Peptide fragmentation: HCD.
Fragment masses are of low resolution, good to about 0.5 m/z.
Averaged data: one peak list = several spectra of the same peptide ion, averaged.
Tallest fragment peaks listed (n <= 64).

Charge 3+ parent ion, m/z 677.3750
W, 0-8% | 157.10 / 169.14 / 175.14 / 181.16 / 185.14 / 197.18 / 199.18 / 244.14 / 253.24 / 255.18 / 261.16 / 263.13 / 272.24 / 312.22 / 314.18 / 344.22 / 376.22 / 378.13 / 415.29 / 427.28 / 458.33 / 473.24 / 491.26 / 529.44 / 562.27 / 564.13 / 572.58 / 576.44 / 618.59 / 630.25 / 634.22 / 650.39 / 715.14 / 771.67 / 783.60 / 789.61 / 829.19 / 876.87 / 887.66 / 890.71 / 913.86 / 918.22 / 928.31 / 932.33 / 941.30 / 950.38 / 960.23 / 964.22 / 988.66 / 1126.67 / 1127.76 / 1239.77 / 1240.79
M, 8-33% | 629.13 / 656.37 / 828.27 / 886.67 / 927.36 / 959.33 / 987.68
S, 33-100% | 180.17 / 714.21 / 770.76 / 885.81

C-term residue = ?
Residue: arginine (R).

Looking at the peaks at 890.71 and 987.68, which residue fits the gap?
The gap amounts to 96.97; the matching residue is proline (P) at residue mass 97.05.

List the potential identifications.
LM(ox)DDLAVLRPTIFASVPR (prob. 0.99)

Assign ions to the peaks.
m/z 885.81: y16^2
m/z 714.21: y13^2
m/z 770.76: y14^2
m/z 828.27: y15^2
m/z 959.33: y17^2
m/z 629.13: y11^2
m/z 987.68: y9
m/z 572.58: y10^2
m/z 988.66: y9 13C
m/z 491.26: b4
m/z 261.16: b2
m/z 255.18: y2-NH3
m/z 890.71: y8
m/z 272.24: y2
m/z 529.44: y5
m/z 458.33: y4
m/z 376.22: b3